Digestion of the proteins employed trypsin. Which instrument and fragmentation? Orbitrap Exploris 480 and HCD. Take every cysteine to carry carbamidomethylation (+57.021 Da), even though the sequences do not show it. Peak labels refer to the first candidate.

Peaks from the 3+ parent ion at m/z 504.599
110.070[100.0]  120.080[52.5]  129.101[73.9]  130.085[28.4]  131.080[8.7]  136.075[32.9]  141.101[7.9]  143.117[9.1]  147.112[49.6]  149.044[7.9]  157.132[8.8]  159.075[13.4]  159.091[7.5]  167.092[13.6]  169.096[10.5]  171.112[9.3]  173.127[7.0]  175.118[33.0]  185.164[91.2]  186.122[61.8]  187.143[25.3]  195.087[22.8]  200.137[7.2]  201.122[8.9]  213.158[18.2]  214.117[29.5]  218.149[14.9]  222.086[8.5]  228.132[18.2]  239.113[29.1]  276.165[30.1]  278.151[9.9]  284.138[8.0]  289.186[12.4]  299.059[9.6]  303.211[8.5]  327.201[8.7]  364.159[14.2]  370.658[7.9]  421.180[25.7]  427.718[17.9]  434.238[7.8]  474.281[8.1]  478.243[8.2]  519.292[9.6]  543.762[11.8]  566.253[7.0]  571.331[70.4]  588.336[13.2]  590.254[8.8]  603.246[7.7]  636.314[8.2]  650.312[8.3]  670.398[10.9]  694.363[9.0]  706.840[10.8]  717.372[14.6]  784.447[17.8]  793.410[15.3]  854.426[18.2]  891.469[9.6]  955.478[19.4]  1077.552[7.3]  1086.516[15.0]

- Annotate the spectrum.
  147.112 = y1, 218.149 = y2, 289.186 = y3, 588.336 = y6, 717.372 = y7, 854.426 = y8, 427.718 = y8++, 955.478 = y9, 478.243 = y9++, 1086.516 = y10, 543.762 = y10++, 650.312 = y12++, 213.158 = b2, 327.201 = b3, 129.101 = y1-H2O, 130.085 = y1-NH3, 200.137 = y2-H2O, 201.122 = y2-NH3, 185.164 = a2, 110.070 = H immonium

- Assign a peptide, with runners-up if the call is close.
  VINVMTHEALDAAK, probability 99%
Likely interfering peptide: THSTYHNVPWLR/3 at m/z 504.26, with 175.118 = y1, 239.113 = b2, 474.281 = y3, 571.331 = y4, 590.254 = b5, 670.398 = y5